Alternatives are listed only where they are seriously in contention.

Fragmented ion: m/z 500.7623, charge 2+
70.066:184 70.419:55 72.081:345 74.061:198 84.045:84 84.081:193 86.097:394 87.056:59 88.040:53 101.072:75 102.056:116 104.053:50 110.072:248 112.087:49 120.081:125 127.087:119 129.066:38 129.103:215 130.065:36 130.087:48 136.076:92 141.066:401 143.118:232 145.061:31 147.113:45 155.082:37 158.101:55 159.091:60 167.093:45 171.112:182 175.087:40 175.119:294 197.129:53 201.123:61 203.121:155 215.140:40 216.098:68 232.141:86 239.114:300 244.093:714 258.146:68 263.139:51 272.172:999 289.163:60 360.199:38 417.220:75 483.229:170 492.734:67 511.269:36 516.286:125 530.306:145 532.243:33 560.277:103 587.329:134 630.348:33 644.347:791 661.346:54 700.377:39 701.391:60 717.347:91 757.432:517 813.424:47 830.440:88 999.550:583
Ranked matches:
  AD(cam)LGAVQNR (confidence 50%)
  (cam)-ADLGAVQNR (confidence 40%)
The peaks do not settle the modification site.
Measured neutral mass: 999.510 Da
Fragment assignments (first sequence):
ion	m/z
y6	644.347
b2	244.093
y7	757.432
immonium L/I	86.097
immonium V	72.081
y1	175.119
y5	587.329
y4	516.286
immonium Q-17	84.045
y3	417.220
immonium Q	101.072
a2	216.098
y2	289.163
immonium N	87.056
immonium R-17	112.087

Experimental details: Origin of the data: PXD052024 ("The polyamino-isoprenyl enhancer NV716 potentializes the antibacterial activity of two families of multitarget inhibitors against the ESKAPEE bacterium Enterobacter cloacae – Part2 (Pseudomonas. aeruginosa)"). Organism: Pseudomonas aeruginosa BWHPSA046. Sample details: strain: PAO1; material: total cell lysate; extract: streptavidin enrichment of desthiobiotin-clicked proteins. The protein sample was treated with trypsin for digestion. The instrument was Q Exactive Plus. The peak lists were processed by MaxQuant, which moves fragments of known charge to their 1+ m/z.